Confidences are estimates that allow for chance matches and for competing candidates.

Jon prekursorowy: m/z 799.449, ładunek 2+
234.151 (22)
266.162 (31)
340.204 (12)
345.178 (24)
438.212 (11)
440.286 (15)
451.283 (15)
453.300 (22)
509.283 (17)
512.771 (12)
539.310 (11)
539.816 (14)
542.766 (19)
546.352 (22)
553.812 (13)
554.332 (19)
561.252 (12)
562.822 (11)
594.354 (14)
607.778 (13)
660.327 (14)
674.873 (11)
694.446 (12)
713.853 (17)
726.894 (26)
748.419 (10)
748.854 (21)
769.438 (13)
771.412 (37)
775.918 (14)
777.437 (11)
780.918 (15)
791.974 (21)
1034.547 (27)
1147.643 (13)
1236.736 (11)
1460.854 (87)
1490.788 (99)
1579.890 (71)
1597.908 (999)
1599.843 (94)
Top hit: HKGKLETESLLQSK
Conf.: probable, 90%
Formula: C69H120N20O23
Calculated monoisotopic mass: 1596.8835 Da
Bonds covered: 5 of 13
Measured neutral mass: 1596.883 Da
Annotation:
  234.151 y2
  1034.547 y9
  1147.643 y10
  1460.854 y13
  266.162 b2
  451.283 b4
  345.178 y3-NH3
  546.352 b5-H2O
  777.437 b7-NH3
  553.812 b10-NH3++
  1597.908 p

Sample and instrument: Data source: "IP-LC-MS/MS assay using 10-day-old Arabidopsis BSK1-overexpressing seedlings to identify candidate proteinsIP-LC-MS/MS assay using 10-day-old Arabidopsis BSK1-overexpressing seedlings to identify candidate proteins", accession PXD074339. Sample species: Arabidopsis thaliana. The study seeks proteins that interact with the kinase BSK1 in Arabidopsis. Conditions of this sample: material: seedlings; time: 10 days; extract: anti-GFP immunoprecipitation. Cleavage enzyme: trypsin. Which instrument and fragmentation? timsTOF Pro and CID.